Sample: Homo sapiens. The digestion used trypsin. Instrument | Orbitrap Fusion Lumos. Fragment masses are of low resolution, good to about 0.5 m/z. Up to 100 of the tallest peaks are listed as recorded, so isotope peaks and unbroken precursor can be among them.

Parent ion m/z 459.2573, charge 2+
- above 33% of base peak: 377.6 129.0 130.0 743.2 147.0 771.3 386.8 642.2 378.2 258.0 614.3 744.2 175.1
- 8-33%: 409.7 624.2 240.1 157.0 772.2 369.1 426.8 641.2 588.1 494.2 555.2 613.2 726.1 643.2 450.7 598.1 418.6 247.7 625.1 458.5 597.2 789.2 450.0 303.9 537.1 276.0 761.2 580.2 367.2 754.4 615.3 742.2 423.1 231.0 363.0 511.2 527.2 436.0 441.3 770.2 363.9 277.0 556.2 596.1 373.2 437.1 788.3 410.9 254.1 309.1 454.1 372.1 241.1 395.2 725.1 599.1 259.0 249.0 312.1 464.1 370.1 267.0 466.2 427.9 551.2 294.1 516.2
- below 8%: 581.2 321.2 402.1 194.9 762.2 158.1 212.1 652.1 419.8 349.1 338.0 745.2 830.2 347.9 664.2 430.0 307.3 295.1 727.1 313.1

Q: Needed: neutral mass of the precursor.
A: It comes to 916.500 Da, via (m/z − 1.00728) × 2.

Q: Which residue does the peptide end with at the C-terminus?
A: The residue is lysine (K).

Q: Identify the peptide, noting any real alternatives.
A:
- RPLSTSEK | confident, 99%

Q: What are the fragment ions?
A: {"129.0": "a1", "147.0": "y1", "771.3": "b7", "642.2": "b6", "624.2": "b6-H2O", "772.2": "b7+i", "555.2": "b5", "643.2": "b6+i", "537.1": "b5-H2O", "276.0": "y2", "761.2": "y7", "367.2": "b3", "363.0": "y3", "254.1": "b2", "454.1": "b4", "464.1": "y4", "551.2": "y5", "762.2": "y7+i", "349.1": "b3-H2O", "664.2": "y6"}

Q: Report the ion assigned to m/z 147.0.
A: Assignment for m/z 147.0: y1, i.e. the last residue (K), charge 1+.

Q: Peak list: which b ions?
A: b2, b3, b4, b5, b6 and b7.

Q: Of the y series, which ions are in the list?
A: y1, y2, y3, y4, y5, y6 and y7.

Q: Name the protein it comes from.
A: E3 ubiquitin-protein ligase RNF123 (RNF123, Q5XPI4), residues 697 to 704.